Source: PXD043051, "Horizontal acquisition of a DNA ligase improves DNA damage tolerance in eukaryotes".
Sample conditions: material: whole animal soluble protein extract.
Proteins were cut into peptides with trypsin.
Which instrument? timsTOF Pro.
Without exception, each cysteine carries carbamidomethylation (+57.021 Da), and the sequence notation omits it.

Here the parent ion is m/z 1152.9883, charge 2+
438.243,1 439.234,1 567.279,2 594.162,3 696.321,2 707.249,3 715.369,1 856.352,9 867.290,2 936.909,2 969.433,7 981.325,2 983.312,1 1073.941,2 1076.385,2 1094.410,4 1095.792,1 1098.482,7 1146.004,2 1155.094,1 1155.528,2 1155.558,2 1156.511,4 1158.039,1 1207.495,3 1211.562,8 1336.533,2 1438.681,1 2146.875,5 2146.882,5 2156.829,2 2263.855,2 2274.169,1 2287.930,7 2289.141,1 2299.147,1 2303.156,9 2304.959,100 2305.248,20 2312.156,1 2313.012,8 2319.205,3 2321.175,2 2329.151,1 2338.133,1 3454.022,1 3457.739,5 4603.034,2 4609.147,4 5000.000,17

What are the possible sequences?
SACDCLCNILELCEEYQK
Certainty: near certain
Also possible: -

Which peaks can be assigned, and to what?
438.24 y3; 567.28 y4; 594.16 b5; 696.32 y5; 707.25 b6; 856.35 y6; 867.29 b7; 969.43 y7; 981.33 b8; 1073.94 y16++; 1076.39 b9-H2O; 1094.41 b9; 1098.48 y8; 1207.50 b10; 1211.56 y9; 1336.53 b11; 1438.68 y11; 2146.88 y16; 2304.96 precursor